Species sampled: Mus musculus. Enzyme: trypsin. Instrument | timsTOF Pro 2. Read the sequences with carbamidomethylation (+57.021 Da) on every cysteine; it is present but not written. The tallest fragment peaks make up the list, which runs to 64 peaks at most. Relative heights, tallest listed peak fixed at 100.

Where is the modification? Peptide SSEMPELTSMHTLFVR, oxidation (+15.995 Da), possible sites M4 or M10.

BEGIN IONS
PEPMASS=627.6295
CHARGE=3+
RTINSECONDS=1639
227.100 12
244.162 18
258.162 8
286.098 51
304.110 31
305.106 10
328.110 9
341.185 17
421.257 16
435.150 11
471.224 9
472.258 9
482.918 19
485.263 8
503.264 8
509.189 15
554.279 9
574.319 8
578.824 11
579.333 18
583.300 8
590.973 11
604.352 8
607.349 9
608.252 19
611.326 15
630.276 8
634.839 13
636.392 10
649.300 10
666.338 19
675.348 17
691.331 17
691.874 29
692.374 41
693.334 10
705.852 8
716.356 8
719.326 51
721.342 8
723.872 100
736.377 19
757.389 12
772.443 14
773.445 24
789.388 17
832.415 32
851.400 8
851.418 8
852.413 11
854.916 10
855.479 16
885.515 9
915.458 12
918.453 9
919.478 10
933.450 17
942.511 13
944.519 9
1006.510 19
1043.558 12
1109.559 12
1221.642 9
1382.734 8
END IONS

With the modification on M10 there is a fit to y11 2+ at 675.348, y12 2+ at 723.872 and y8 at 1006.510; with it on M4 there is not. Position of the modification: M10. Written out: SSEMPELTSM[+15.9949]HTLFVR.

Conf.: 99%
Peak identities:
| m/z | ion |
|---|---|
| 723.872 | y12 2+ |
| 286.098 | b3-H2O |
| 692.374 | y12-CH4SO 2+ 13C |
| 304.110 | b3 |
| 691.874 | y12-CH4SO 2+ |
| 666.338 | y11-H2O 2+ |
| 1006.510 | y8 |
| 675.348 | y11 2+ |
| 789.388 | y13 2+ |
| 855.479 | y7-CH4SO |
| 421.257 | y3 |
| 772.443 | y6 |
| 942.511 | y8-CH4SO |
| 757.389 | y13-CH4SO 2+ |
| 1043.558 | y9-CH4SO |
| 435.150 | b4 |
| 919.478 | y7 |
| 554.279 | y9 2+ |
| 471.224 | int(MPEL) |
| 1382.734 | y12-CH4SO |